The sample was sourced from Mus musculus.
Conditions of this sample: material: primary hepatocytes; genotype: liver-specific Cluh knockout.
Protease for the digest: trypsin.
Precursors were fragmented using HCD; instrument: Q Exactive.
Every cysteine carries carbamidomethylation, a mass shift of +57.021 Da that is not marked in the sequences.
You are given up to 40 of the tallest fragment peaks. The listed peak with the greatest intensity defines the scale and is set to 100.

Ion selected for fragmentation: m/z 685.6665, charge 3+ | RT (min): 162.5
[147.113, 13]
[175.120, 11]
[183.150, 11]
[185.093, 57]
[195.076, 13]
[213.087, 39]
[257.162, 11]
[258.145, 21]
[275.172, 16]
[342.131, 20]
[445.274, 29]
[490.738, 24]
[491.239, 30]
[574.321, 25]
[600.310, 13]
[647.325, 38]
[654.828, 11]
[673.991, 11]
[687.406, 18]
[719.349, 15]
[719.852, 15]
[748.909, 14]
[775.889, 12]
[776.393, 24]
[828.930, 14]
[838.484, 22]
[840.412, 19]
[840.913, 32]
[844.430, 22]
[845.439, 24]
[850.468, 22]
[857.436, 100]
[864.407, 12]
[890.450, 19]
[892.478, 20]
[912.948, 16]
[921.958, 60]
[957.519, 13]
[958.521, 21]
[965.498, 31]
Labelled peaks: [(147.113, "y(1)"), (275.172, "y(2)"), (445.274, "y(4)"), (574.321, "y(5)"), (687.406, "y(6)"), (850.468, "y(7)"), (965.498, "y(8)"), (748.909, "y(12)^2"), (828.930, "y(13)^2"), (857.436, "y(14)^2"), (921.958, "y(15)^2"), (647.325, "y(16)^3"), (213.087, "b(2)"), (342.131, "b(3)"), (257.162, "y(2)-H2O"), (258.145, "y(2)-NH3"), (912.948, "y(15)-H2O^2"), (195.076, "b(2)-H2O"), (185.093, "a(2)")]
Peptide candidates:
* DPEGCYRLVDYLEGIQK (confident, 99%)
Mods: only the fixed ones
Chemical formula: C90H139N23O30S
Monoisotopic mass: 2053.9779 Da
Precursor error: -0.1 ppm
Protein: Cytochrome c oxidase assembly factor 7 (Coa7, Q921H9)
Protein positions: 33-49
Neutral mass: 2053.978 Da